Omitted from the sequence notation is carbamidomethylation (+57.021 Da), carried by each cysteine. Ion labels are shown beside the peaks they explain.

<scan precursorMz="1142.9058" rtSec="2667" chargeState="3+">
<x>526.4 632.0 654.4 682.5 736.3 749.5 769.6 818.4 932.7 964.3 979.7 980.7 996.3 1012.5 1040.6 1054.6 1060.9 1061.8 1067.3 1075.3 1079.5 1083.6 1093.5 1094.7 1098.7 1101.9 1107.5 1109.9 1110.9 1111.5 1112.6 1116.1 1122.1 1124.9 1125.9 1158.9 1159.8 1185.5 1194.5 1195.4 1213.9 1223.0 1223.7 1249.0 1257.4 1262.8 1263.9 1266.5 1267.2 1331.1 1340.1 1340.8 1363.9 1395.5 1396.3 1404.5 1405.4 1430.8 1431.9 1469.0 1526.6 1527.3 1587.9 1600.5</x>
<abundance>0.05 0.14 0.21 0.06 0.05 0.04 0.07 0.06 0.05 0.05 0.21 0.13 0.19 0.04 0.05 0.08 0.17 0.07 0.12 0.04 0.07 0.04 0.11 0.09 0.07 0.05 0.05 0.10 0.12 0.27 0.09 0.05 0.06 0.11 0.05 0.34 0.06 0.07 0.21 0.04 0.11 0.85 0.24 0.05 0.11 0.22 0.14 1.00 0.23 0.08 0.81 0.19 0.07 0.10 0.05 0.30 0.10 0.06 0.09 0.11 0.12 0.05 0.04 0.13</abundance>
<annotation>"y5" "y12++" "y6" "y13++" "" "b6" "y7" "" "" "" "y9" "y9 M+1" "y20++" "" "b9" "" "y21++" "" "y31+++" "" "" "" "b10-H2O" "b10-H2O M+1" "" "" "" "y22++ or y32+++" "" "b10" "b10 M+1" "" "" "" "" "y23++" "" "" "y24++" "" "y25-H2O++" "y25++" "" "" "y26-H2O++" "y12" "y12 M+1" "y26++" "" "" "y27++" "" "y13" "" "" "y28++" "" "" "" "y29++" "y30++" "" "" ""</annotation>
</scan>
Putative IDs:
* VEFDEEFSGAPVEGAGEEALTPSVPIN(+0.98)KGPKPK (98%)
Elemental formula: C153H236N36O53 | Theoretical neutral mass: 3425.6878 Da | Error: +2.3 ppm | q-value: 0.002 | Organism: Homo sapiens

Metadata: Biological source: Homo sapiens. Recorded for this sample: strain: HEK293 (protein source); material: recombinant deubiquitinated TOP2B protein, gel band; method: nano C18 LC-MS/MS, LTQ-Orbitrap Velos Pro, CID top-10. The digesting enzyme was trypsin. Note that fragmentation was by CID. Expect fragment mass errors of up to 0.5 m/z.